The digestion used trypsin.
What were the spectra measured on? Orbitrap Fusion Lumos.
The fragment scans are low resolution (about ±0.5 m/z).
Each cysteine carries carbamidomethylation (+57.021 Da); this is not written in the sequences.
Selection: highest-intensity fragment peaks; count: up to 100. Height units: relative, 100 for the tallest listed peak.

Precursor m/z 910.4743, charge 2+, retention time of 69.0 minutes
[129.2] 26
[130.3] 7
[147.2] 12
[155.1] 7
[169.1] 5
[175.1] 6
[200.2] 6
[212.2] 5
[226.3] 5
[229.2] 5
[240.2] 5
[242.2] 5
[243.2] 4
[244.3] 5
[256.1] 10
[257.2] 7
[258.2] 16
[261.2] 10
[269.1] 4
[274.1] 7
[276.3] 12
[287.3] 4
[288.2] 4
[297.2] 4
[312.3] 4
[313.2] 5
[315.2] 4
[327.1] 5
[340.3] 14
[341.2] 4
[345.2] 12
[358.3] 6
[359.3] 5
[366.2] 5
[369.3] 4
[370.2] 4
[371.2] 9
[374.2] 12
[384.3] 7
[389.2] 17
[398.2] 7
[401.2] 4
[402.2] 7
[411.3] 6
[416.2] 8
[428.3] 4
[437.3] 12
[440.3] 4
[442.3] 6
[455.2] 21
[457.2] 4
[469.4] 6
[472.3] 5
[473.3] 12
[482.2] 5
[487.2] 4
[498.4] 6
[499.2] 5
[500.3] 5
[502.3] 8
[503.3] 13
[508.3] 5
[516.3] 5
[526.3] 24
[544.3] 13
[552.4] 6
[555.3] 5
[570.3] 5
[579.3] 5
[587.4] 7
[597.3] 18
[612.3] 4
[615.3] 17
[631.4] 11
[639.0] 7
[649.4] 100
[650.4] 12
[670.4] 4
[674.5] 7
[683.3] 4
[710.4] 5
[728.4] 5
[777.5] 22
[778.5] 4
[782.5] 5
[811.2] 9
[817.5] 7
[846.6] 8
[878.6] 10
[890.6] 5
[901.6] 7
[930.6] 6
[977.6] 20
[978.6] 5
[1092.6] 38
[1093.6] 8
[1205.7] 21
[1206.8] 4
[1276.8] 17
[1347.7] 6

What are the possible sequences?
AGAGTDAAIDSLKPYLEK
How sure: high, 99%

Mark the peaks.
| m/z | ion |
|---|---|
| 147.2 | y1 |
| 276.3 | y2 |
| 389.2 | y3 |
| 552.4 | y4 |
| 649.4 | y5 |
| 777.5 | y6 |
| 890.6 | y7 |
| 977.6 | y8 |
| 1092.6 | y9 |
| 1205.7 | y10 |
| 1276.8 | y11 |
| 1347.7 | y12 |
| 811.2 | y15++ |
| 846.6 | y16++ |
| 129.2 | b2 |
| 200.2 | b3 |
| 257.2 | b4 |
| 358.3 | b5 |
| 473.3 | b6 |
| 544.3 | b7 |
| 615.3 | b8 |
| 728.4 | b9 |
| 930.6 | b11 |
| 258.2 | y2-H2O |
| 371.2 | y3-H2O |
| 631.4 | y5-H2O |
| 340.3 | b5-H2O |
| 455.2 | b6-H2O |
| 526.3 | b7-H2O |
| 597.3 | b8-H2O |
| 710.4 | b9-H2O |
| 229.2 | a4 |
| 516.3 | a7 |
| 587.4 | a8 |
| 650.4 | y5 isotope |
| 778.5 | y6 isotope |
| 978.6 | y8 isotope |
| 1093.6 | y9 isotope |
| 1206.8 | y10 isotope |

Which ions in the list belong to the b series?
b2, b3, b4, b5, b6, b7, b8, b9 and b11.

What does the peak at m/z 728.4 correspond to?
m/z 728.4 is b9: the first 9 residues (AGAGTDAAI), charge 1+.